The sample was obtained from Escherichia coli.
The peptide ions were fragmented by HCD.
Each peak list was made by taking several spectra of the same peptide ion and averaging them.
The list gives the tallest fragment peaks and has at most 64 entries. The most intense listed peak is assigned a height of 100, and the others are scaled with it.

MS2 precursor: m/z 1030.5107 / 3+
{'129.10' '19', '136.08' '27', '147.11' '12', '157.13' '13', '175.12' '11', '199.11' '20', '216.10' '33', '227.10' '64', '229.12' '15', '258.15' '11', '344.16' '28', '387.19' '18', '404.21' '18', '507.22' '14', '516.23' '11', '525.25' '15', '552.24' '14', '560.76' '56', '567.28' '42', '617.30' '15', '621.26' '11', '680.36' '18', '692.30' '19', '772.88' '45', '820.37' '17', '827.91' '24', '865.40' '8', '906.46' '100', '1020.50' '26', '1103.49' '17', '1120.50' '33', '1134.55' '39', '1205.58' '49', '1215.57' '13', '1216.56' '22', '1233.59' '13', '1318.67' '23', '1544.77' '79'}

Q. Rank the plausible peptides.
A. SQQYNAQTQALLAQPEIANNPELYQEK (confidence 0.99)

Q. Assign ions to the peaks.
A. 906.46 is y7 | 1544.77 is y13 | 227.10 is internal-PE | 1205.58 is y10 | 772.88 is y13++ | 567.28 is y4 | 1134.55 is y9 | 1120.50 is b10 | 216.10 is b2 | 344.16 is b3 | 136.08 is imm. Y | 1020.50 is y8 | 827.91 is y14-H2O++ | 1318.67 is y11 | 1216.56 is b11-NH3 | 199.11 is internal-PE-CO | 129.10 is y1-H2O | 692.30 is b6 | 404.21 is y3 | 387.19 is y3-NH3 | 680.36 is y5 | 1103.49 is b10-NH3 | 820.37 is b7 | 507.22 is b4 | 1215.57 is b11-H2O | 1233.59 is b11 | 147.11 is y1 | 258.15 is y2-H2O | 621.26 is b5